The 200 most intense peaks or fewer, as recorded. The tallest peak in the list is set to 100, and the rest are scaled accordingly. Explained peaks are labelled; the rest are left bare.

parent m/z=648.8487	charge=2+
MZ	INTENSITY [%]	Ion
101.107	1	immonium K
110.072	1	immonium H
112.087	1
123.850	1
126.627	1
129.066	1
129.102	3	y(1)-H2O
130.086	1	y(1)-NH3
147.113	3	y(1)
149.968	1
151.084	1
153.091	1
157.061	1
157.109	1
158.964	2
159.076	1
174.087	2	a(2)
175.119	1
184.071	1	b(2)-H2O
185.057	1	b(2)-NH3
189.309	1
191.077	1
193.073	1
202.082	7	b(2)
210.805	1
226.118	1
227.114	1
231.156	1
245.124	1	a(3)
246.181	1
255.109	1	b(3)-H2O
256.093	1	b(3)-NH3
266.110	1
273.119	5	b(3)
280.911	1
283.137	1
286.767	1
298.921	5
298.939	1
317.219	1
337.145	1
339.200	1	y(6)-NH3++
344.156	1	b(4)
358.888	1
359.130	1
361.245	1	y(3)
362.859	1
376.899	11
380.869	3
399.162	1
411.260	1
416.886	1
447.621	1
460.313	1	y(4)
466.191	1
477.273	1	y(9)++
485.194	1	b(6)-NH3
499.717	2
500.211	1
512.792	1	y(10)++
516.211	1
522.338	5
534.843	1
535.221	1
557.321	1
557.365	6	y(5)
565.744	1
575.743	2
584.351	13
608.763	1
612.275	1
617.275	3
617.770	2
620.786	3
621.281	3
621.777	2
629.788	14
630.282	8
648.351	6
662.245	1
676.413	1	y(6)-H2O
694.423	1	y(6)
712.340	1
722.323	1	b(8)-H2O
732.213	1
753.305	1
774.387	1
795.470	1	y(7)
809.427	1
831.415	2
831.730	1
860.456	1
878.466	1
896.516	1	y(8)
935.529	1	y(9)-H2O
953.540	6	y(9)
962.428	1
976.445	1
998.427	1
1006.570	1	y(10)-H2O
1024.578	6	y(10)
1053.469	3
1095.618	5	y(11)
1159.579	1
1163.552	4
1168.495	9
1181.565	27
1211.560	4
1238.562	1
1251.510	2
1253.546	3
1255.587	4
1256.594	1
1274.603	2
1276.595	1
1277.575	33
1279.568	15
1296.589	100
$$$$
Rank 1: NSAAGTTHPVTLK (prob. 0.90)
Modifications: none | Molecular formula: C55H93N17O19 | Calculated monoisotopic mass: 1295.6834 Da | Backbone bonds with an ion: 10 of 12 | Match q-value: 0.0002 | Protein match: Uncharacterized protein (NVIE_027040, A0A060HVB6) | Organism: Nitrososphaera viennensis | Observed mass: 1295.683 Da

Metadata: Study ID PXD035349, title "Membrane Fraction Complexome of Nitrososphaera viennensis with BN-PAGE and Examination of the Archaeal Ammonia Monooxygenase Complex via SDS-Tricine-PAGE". Sample species: Nitrososphaera viennensis EN76. The sample: strain: EN76; material: membrane fraction; medium: freshwater medium with ammonium chloride and pyruvate; setting: continuous bioreactor culture; extract: n-dodecyl-beta-D-maltoside solubilised membrane proteins, gel bands. Protease used: trypsin. The instrument was Q Exactive HF. Fragment peaks have been charge-reduced to 1+ wherever their charge could be determined.